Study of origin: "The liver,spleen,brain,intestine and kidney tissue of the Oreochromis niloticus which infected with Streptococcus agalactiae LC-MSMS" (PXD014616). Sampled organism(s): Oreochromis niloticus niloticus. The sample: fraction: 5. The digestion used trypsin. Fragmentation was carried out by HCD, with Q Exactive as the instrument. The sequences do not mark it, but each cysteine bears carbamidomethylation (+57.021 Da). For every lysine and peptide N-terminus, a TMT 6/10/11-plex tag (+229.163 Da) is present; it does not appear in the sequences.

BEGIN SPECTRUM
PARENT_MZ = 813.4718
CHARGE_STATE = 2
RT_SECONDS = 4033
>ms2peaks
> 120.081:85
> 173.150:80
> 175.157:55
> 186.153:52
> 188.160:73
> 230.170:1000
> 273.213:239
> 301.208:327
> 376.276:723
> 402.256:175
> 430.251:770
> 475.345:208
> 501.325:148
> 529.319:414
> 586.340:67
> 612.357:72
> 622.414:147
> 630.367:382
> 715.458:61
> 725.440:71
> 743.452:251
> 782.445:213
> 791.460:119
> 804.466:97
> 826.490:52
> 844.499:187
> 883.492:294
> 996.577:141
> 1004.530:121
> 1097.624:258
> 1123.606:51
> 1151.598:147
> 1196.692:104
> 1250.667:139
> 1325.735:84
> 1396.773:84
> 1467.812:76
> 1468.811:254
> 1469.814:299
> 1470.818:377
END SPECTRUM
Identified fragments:
mz,ion
376.276,y1 +K
475.345,y2 +V
622.414,y3 +F
782.445,y4 +C
883.492,y5 +T
996.577,y6 +L
1097.624,y7 +T
1196.692,y8 +V
1325.735,y9 +E
301.208,b1 +A
430.251,b2 +E
529.319,b3 +V
630.367,b4 +T
743.452,b5 +L
844.499,b6 +T
1004.530,b7 +C
1151.598,b8 +F
1250.667,b9 +V
612.357,b4-H2O
725.440,b5-H2O
826.490,b6-H2O
273.213,a1
402.256,a2
501.325,a3
715.458,a5
1123.606,a8
804.466,precursor-H2O^2
120.081,immonium F
230.170,cleaved tag
ID: AEVTLTCFVK [high]
PTMs: only the fixed ones | Calculated monoisotopic mass: 1624.9264 Da | Bond coverage: 9 of 9 | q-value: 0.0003 | Precursor neutral mass: 1624.929 Da | Order not shown by the fragments: none